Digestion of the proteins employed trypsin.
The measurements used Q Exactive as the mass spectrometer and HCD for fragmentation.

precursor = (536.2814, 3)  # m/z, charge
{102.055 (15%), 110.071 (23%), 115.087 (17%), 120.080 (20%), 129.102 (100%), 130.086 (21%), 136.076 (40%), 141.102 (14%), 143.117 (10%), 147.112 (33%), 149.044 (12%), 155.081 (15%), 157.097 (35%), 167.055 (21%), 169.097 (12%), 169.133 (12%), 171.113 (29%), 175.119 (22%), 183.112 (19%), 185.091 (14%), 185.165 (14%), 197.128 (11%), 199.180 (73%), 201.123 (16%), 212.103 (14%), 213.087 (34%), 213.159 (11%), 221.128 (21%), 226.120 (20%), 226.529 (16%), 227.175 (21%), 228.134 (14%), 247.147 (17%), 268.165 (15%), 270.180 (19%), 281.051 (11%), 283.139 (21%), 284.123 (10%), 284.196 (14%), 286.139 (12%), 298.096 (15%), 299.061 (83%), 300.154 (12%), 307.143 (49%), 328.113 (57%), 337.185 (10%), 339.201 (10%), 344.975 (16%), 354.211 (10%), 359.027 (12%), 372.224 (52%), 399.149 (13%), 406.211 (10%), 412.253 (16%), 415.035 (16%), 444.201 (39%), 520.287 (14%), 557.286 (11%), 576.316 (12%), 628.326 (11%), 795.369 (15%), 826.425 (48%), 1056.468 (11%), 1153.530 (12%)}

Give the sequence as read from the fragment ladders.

With a charge of 3+, the precursor at m/z 536.2814 amounts to 1605.822 Da as a neutral molecule.

y ladder (C-terminus first), start = water + proton (19.018):
y1 147.112: +128.094 = K
y2 307.143: +160.031 = C(+57.02)
y3 444.201: +137.058 = H
y4 557.286: +113.085 = L/I
y5 628.326: +71.040 = A
y7 826.425: +198.099 = a gap (could be P + T, in either order)
y9 1056.468: +230.043 = a gap consistent with D + D
y10 1153.530: +97.062 = P
Delta mass, final y ion to intact peptide (MH+): 453.30 = an unread stretch

The b ions, taken from the N-terminus, build up from a proton (1.007):
b2 227.175: +226.168 = a gap consistent with L/I + L/I
b3 284.196: +57.021 = G

Joining the ladders at b 284.196 and y 1153.530: 170.11 = a gap (could be A + V, or G + L/I, in either order)

These steps get as far as [226.168 Da]G[170.11 Da]P[230.043 Da][198.099 Da]ALHC(+57.02)K, leaving the gaps open. L is written for L/I.

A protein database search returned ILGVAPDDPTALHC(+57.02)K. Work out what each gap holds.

The gap of 226.168 is IL, calculated 226.168.
The gap of 170.11 is VA, calculated 170.106.
The gap of 230.043 is DD, calculated 230.054.
The gap of 198.099 is PT, calculated 198.100.
Its calculated mass is 1605.818 Da, and the precursor gives 1605.822.

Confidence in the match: secure, 99%
Fragment ions: 147.112 (y1), 307.143 (y2), 444.201 (y3), 557.286 (y4), 628.326 (y5), 826.425 (y7), 1056.468 (y9), 1153.530 (y10), 227.175 (b2), 284.196 (b3), 129.102 (y1-H2O), 130.086 (y1-NH3), 199.180 (a2), 228.134 (int. GVA), 268.165 (int. VAP), 270.180 (int. LGV), 284.123 (int. APD), 328.113 (int. PDD), 399.149 (int. APDD), 520.287 (int. PTALH), 110.071 (imm H)